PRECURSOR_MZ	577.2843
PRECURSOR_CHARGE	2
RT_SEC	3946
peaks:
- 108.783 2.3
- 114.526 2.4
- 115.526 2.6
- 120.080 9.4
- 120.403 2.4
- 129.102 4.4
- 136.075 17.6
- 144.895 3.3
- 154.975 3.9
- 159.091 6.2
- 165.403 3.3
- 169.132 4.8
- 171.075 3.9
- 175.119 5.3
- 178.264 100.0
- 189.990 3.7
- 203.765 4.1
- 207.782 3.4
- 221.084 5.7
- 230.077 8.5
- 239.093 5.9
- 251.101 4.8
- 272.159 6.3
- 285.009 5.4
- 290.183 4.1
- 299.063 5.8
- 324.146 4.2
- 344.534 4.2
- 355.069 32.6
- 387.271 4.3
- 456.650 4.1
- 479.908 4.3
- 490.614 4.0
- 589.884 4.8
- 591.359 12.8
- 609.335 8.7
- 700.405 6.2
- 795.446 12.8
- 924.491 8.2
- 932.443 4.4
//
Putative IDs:
* DNEGFGFVLR, 99%
Modifications: none | Elemental formula: C52H76N14O16 | Theoretical neutral mass: 1152.5564 Da | Precursor error: -2.0 ppm | Bonds covered: 5 of 9 | Stretches of unproven order: D1-N2, G4-F5, G6-F7, V8-L9
Peak assignments: 120.080 (immonium F), 175.119 (y(1)), 230.077 (b(2)), 387.271 (y(3)), 591.359 (y(5)), 795.446 (y(7)), 924.491 (y(8))

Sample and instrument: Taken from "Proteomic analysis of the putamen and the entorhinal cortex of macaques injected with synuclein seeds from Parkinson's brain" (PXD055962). Experimental condition: organism: Papio (baboon). The protease here was trypsin. Data were collected with HCD fragmentation on Orbitrap Fusion Lumos.